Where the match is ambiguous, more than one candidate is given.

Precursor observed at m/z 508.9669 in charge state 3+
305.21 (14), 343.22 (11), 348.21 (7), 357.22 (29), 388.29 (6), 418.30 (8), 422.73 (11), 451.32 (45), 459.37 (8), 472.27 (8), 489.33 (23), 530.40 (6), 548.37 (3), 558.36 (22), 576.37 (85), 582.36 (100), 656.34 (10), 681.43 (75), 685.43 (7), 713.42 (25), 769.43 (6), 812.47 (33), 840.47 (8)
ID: [TMTpro]-LASHMVMK[TMTpro] (prob. 99%)
Modifications: a TMTpro tag on the N-terminus and a TMTpro tag on K8; Chemical formula: C55[13C]14H119N13[15N]4O16S2; Monoisotopic mass: 1523.8813 Da; Species: Homo sapiens; Residues the ladder does not order: none
What each peak is: 451.32 = y1; 582.36 = y2; 681.43 = y3; 812.47 = y4; 418.30 = b1; 489.33 = b2; 576.37 = b3; 713.42 = b4; 357.22 = b4++; 472.27 = b6++; 558.36 = b3-H2O; 348.21 = b4-H2O++; 548.37 = a3; 685.43 = a4; 305.21 = intact tag

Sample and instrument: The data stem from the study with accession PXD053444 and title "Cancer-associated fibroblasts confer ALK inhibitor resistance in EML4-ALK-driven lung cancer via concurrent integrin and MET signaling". Sample source (organism): Homo sapiens. The study asks how cancer-associated fibroblasts make EML4-ALK-driven non-small cell lung cancer cells resistant to ALK kinase inhibitors. Cell-type-specific labelling with amino acid precursors (CTAP) was combined with TMTpro 16-plex expression proteomics to compare cancer cells in monoculture and in coculture with fibroblasts, treated with vehicle (DMSO) or an ALK inhibitor, with 4 replicates each. All runs here are high-pH fractions of one multiplexed pool. Sample conditions: run type: fraction series; extract: whole proteome (no phospho-enrichment); tmt channels: vehicle (DMSO) or ALK inhibitor (AL1), monoculture or coculture with fibroblasts, 4 replicates each; fraction: 01. The digestion used trypsin. Tandem mass spectra were obtained on Q Exactive.